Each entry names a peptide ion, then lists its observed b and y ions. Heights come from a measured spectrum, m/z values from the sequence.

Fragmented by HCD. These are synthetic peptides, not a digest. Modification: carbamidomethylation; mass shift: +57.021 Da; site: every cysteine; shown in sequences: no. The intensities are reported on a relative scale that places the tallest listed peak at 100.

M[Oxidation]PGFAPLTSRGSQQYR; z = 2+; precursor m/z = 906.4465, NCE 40
175.12 | 100 "y(1)"
245.10 | 39 "b(2)"
302.12 | 15 "b(3)"
338.18 | 19 "y(2)"
449.19 | 11 "b(4)"
466.24 | 10 "y(3)"
491.25 | 14 "y(8)(2+)"
520.22 | 5 "b(5)"
541.77 | 5 "y(9)(2+)"
594.30 | 10 "y(4)"
598.31 | 2 "y(10)(2+)"
646.84 | 41 "y(11)(2+)"
673.83 | 8 "b(13)(2+)"
681.33 | 10 "y(5)"
682.36 | 18 "y(12)(2+)"
738.35 | 40 "y(6)"
755.89 | 8 "y(13)(2+)"
784.40 | 11 "y(14)(2+)"
832.93 | 92 "y(15)(2+)"
894.45 | 3 "y(7)"
981.49 | 3 "y(8)"
1074.54 | 2 "b(10)"
1082.53 | 2 "y(9)"
1292.67 | 10 "y(11)"
1363.71 | 3 "y(12)"
1567.80 | 2 "y(14)"

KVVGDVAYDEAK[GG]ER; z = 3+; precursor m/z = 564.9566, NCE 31
175.12 | 14 "y(1)"
228.17 | 5 "b(2)"
273.65 | 2 "y(3)(2+)"
299.68 | 1 "b(6)(2+)"
304.16 | 24 "y(2)"
309.17 | 8 "y(4)(2+)"
327.24 | 8 "b(3)"
335.20 | 2 "b(7)(2+)"
373.69 | 1 "y(5)(2+)"
384.26 | 2 "b(4)"
431.21 | 6 "y(6)(2+)"
474.25 | 2 "b(9)(2+)"
499.29 | 28 "b(5)"
512.74 | 14 "y(7)(2+)"
546.30 | 51 "y(3)"
548.26 | 4 "y(8)(2+)"
597.79 | 1 "y(9)(2+)"
598.36 | 57 "b(6)"
617.34 | 78 "y(4)"
669.39 | 98 "b(7)"
683.82 | 2 "y(11)(2+)"
733.35 | 7 "y(12)(2+)"
746.38 | 59 "y(5)"
832.46 | 12 "b(8)"
861.41 | 100 "y(6)"
947.48 | 23 "b(9)"
1024.47 | 40 "y(7)"
1076.53 | 7 "b(10)"
1095.51 | 14 "y(8)"
1147.56 | 2 "b(11)"
1194.57 | 1 "y(9)"

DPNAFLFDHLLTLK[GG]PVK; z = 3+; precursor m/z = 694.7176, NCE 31
147.11 | 40 "y(1)"
213.09 | 29 "b(2)"
246.18 | 7 "y(2)"
327.13 | 53 "b(3)"
343.23 | 92 "y(3)"
398.17 | 68 "b(4)"
545.24 | 19 "b(5)"
581.87 | 16 "y(9)(2+)"
585.37 | 34 "y(4)"
639.38 | 14 "y(10)(2+)"
698.46 | 17 "y(5)"
712.92 | 28 "y(11)(2+)"
769.46 | 60 "y(12)(2+)"
799.50 | 63 "y(6)"
842.99 | 100 "y(13)(2+)"
878.51 | 54 "y(14)(2+)"
912.59 | 74 "y(7)"
935.53 | 38 "y(15)(2+)"
1025.67 | 26 "y(8)"

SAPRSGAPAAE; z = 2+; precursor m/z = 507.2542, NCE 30
148.06 | 81 "y(1)"
159.08 | 11 "b(2)"
219.10 | 70 "y(2)"
290.13 | 3 "y(3)"
314.16 | 3 "b(7)(2+)"
362.69 | 38 "b(8)(2+)"
387.19 | 41 "y(4)"
398.21 | 42 "b(9)(2+)"
412.23 | 2 "b(4)"
428.22 | 11 "y(9)(2+)"
433.73 | 18 "b(10)(2+)"
458.22 | 4 "y(5)"
499.26 | 3 "b(5)"
556.28 | 4 "b(6)"
627.32 | 81 "b(7)"
724.37 | 2 "b(8)"
795.41 | 100 "b(9)"
855.43 | 30 "y(9)"
866.45 | 56 "b(10)"

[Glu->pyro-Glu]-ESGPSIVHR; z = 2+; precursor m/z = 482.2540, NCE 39
175.12 | 55 "y(1)"
199.07 | 7 "b(2)"
262.67 | 1 "y(4)(2+)"
306.18 | 1 "y(5)(2+)"
312.18 | 53 "y(2)"
353.15 | 4 "b(4)"
354.71 | 18 "y(6)(2+)"
383.22 | 5 "y(7)(2+)"
411.25 | 100 "y(3)"
440.18 | 17 "b(5)"
524.33 | 39 "y(4)"
553.26 | 1 "b(6)"
611.36 | 63 "y(5)"
708.42 | 9 "y(6)"
765.44 | 4 "y(7)"

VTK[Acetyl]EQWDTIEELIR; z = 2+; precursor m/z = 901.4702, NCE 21
175.12 | 30 "y(1)"
201.12 | 2 "b(2)"
288.20 | 20 "y(2)"
371.23 | 21 "b(3)"
401.29 | 19 "y(3)"
500.27 | 40 "b(4)"
530.33 | 21 "y(4)"
628.33 | 39 "b(5)"
659.37 | 56 "y(5)"
772.46 | 20 "y(6)"
801.41 | 100 "y(12)(2+)"
814.41 | 33 "b(6)"
851.94 | 35 "y(13)(2+)"
873.50 | 32 "y(7)"
929.44 | 21 "b(7)"
988.53 | 73 "y(8)"
1030.48 | 9 "b(8)"
1143.57 | 18 "b(9)"
1174.61 | 82 "y(9)"
1272.61 | 9 "b(10)"
1302.67 | 61 "y(10)"
1401.65 | 10 "b(11)"
1431.71 | 48 "y(11)"
1514.74 | 10 "b(12)"
1601.82 | 4 "y(12)"
1627.82 | 12 "b(13)"

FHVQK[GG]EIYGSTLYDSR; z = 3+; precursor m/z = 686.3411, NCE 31
175.12 | 6 "y(1)"
262.15 | 61 "y(2)"
285.13 | 55 "b(2)"
327.17 | 1 "y(5)(2+)"
377.18 | 8 "y(3)"
377.70 | 2 "b(5)(2+)"
384.20 | 25 "b(3)"
442.22 | 11 "b(6)(2+)"
498.77 | 6 "b(7)(2+)"
512.26 | 20 "b(4)"
531.25 | 3 "y(9)(2+)"
540.24 | 36 "y(4)"
580.30 | 3 "b(8)(2+)"
653.33 | 30 "y(5)"
754.37 | 31 "y(6)"
841.41 | 32 "y(7)"
883.44 | 29 "b(6)"
886.94 | 2 "y(14)(2+)"
898.43 | 100 "y(8)"
996.53 | 16 "b(7)"
1061.49 | 63 "y(9)"
1159.59 | 3 "b(8)"
1174.57 | 8 "y(10)"
1216.61 | 1 "b(9)"
1303.64 | 4 "b(10)"

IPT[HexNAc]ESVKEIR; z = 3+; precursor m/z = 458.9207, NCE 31
175.12 | 20 "y(1)"
211.14 | 30 "b(2)"
288.20 | 100 "y(2)"
366.22 | 12 "y(6)(2+)"
417.25 | 24 "y(3)"
430.75 | 26 "y(7)(2+)"
545.34 | 42 "y(4)"
631.34 | 2 "y(9)(2+)"
644.41 | 24 "y(5)"
731.44 | 72 "y(6)"
860.48 | 64 "y(7)"

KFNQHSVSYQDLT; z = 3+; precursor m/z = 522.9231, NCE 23
120.07 | 19 "y(1)"
233.15 | 2 "y(2)"
371.69 | 2 "b(6)(2+)"
421.22 | 2 "b(7)(2+)"
464.74 | 3 "b(8)(2+)"
546.27 | 6 "b(9)(2+)"
610.30 | 10 "b(10)(2+)"
667.81 | 100 "b(11)(2+)"
724.35 | 29 "b(12)(2+)"
841.43 | 1 "b(7)"

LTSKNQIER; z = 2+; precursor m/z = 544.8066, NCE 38
175.12 | 77 "y(1)"
215.14 | 2 "b(2)"
304.16 | 18 "y(2)"
394.22 | 6 "y(6)(2+)"
417.25 | 21 "y(3)"
545.30 | 61 "y(4)"
659.35 | 100 "y(5)"
787.44 | 19 "y(6)"
874.47 | 7 "y(7)"

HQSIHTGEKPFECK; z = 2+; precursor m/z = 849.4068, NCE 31
147.11 | 5 "y(1)"
266.12 | 91 "b(2)"
307.14 | 70 "y(2)"
353.16 | 26 "b(3)"
436.19 | 15 "y(3)"
466.24 | 31 "b(4)"
583.25 | 9 "y(4)"
603.30 | 32 "b(5)"
616.79 | 8 "y(10)(2+)"
631.82 | 5 "b(11)(2+)"
680.31 | 100 "y(5)"
696.34 | 19 "b(12)(2+)"
704.35 | 14 "b(6)"
716.85 | 9 "y(12)(2+)"
776.35 | 32 "b(13)(2+)"
780.88 | 35 "y(13)(2+)"
808.40 | 25 "y(6)"
890.41 | 26 "b(8)"
937.44 | 5 "y(7)"
994.47 | 30 "y(8)"
1018.51 | 47 "b(9)"
1095.51 | 45 "y(9)"
1232.57 | 54 "y(10)"
1262.63 | 10 "b(11)"
1345.66 | 14 "y(11)"
1391.67 | 18 "b(12)"
1432.69 | 77 "y(12)"
1560.75 | 5 "y(13)"

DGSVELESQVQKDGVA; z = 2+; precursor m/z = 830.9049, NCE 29
173.06 | 13 "b(2)"
189.12 | 18 "y(2)"
260.09 | 88 "b(3)"
359.16 | 38 "b(4)"
488.20 | 63 "b(5)"
489.27 | 100 "y(5)"
601.28 | 47 "b(6)"
617.33 | 53 "y(6)"
650.82 | 8 "b(12)(2+)"
716.39 | 47 "y(7)"
730.33 | 24 "b(7)"
736.85 | 42 "b(14)(2+)"
817.36 | 17 "b(8)"
844.45 | 14 "y(8)"
931.48 | 69 "y(9)"
945.42 | 17 "b(9)"
1044.48 | 36 "b(10)"
1060.53 | 50 "y(10)"
1172.54 | 10 "b(11)"
1173.61 | 41 "y(11)"
1302.65 | 38 "y(12)"
1472.69 | 20 "b(14)"

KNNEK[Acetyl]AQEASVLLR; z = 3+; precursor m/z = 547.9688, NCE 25
175.12 | 7 "y(1)"
243.15 | 2 "b(2)"
250.68 | 2 "y(4)(2+)"
288.20 | 14 "y(2)"
294.20 | 5 "y(5)(2+)"
328.67 | 30 "b(5)(2+)"
329.72 | 5 "y(6)(2+)"
357.19 | 3 "b(3)"
364.19 | 26 "b(6)(2+)"
401.29 | 37 "y(3)"
428.22 | 23 "b(7)(2+)"
458.27 | 8 "y(8)(2+)"
486.23 | 8 "b(4)"
492.74 | 56 "b(8)(2+)"
493.79 | 3 "y(9)(2+)"
500.36 | 27 "y(4)"
528.26 | 15 "b(9)(2+)"
571.78 | 9 "b(10)(2+)"
578.84 | 3 "y(10)(2+)"
587.39 | 100 "y(5)"
621.31 | 3 "b(11)(2+)"
656.34 | 43 "b(5)"
658.42 | 79 "y(6)"
677.85 | 1 "b(12)(2+)"
727.37 | 48 "b(6)"
787.47 | 67 "y(7)"
855.43 | 22 "b(7)"
915.53 | 15 "y(8)"
984.47 | 11 "b(8)"
986.56 | 5 "y(9)"
1055.51 | 3 "b(9)"
1142.54 | 2 "b(10)"